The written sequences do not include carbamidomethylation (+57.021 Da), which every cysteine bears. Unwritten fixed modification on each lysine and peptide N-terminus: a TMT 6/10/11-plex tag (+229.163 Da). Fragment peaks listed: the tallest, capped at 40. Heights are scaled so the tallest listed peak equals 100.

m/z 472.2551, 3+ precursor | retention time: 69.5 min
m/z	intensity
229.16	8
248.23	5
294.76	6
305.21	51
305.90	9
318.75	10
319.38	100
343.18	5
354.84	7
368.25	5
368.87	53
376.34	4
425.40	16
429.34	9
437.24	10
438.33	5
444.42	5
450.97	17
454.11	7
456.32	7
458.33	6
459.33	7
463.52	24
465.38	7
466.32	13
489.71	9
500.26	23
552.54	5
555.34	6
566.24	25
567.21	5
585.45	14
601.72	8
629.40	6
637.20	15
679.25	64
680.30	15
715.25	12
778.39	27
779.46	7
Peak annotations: 437.24 y3 +MMR | 566.24 y4 +E | 679.25 y5 +L | 778.39 y6 +V | 458.33 y7++ +H | 429.34 b2 +AQ | 500.26 b3 +A | 637.20 b4 +H | 319.38 b4++ | 368.87 b5++ +V | 425.40 b6++ +L | 489.71 b7++ +E | 555.34 b8++ +M | 305.90 y2 or y7+++ | 466.32 precursor-H2O+++ | 567.21 y4 iso1 | 680.30 y5 iso1 | 779.46 y6 iso1
Putative IDs:
1) AQAHVLEMMR | 0.99
Modifications: only the fixed ones
Explained intensity: 65%
Bonds covered: 7 of 9
Protein: Uncharacterized protein (PAPYR_341, A0ABQ8UZ97)
Position in protein: 893-902
Taxon: Paratrimastix pyriformis

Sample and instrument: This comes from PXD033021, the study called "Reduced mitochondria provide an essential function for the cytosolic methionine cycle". Taxonomy: Paratrimastix pyriformis. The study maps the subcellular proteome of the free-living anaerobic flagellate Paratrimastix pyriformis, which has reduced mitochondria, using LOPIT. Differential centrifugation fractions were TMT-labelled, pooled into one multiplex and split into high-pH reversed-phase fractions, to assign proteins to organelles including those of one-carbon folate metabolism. Experimental condition: material: cells; tmt channels: differential centrifugation subcellular fractions (LOPIT). The proteins had been digested by trypsin. Spectra were recorded on Orbitrap Fusion using CID fragmentation. Fragment tolerance: 0.5 m/z.